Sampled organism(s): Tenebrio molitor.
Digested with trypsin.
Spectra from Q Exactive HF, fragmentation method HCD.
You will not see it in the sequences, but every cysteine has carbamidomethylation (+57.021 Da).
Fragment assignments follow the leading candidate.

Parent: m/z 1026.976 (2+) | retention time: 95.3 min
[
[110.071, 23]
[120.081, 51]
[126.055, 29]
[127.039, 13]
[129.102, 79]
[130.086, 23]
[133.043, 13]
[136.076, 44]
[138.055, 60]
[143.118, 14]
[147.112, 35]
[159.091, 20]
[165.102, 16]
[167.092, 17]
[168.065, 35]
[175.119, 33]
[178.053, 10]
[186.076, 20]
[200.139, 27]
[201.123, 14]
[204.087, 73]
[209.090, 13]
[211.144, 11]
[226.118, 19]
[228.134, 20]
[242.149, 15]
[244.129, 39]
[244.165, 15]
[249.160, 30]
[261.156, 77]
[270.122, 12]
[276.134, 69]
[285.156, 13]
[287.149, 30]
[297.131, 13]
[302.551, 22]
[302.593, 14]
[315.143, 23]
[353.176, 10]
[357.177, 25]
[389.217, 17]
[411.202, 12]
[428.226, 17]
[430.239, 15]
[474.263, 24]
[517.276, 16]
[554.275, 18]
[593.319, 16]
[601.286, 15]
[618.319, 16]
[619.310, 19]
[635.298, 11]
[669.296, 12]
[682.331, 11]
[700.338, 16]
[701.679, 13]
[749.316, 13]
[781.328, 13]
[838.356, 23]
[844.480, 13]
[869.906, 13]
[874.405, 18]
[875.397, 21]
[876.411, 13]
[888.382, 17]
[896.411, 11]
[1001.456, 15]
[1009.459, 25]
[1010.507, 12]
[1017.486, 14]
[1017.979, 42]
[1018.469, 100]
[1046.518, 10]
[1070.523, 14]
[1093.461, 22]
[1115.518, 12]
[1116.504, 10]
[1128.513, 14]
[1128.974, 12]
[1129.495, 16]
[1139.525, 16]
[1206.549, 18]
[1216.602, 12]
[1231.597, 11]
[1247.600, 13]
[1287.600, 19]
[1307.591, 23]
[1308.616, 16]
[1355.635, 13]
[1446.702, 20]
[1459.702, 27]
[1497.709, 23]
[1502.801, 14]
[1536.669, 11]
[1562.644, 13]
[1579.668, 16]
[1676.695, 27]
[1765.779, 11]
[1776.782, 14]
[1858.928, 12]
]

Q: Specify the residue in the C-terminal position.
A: Lysine, symbol K.

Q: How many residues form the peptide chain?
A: The peptide is 16 residues long.

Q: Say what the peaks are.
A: y1-H2O at 129.102; y1-NH3 at 130.086; Imm-C(cam) at 133.043; Imm-Y at 136.076; y1 at 147.112; Imm-W at 159.091; y2-NH3 at 244.129; y2 at 261.156; a2 at 287.149; b2-H2O at 297.131; b2 at 315.143; b3-NH3 at 411.202; b3 at 428.226; y4 at 474.263; b5-NH3 at 669.296; y6 at 749.316; b12-H2O²⁺ at 781.328; b13-H2O²⁺ at 838.356; y14²⁺ at 869.906; b14-NH3²⁺ at 888.382; b7-H2O at 896.411; parent-H2O²⁺ at 1017.979; parent-NH3²⁺ at 1018.469; b8 at 1070.523; y9 at 1139.525; b10-NH3 at 1287.600; b12-NH3 at 1562.644; b12 at 1579.668; b13-NH3 at 1676.695

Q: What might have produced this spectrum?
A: QWLEEIDRYACDNVNK, probability 0.99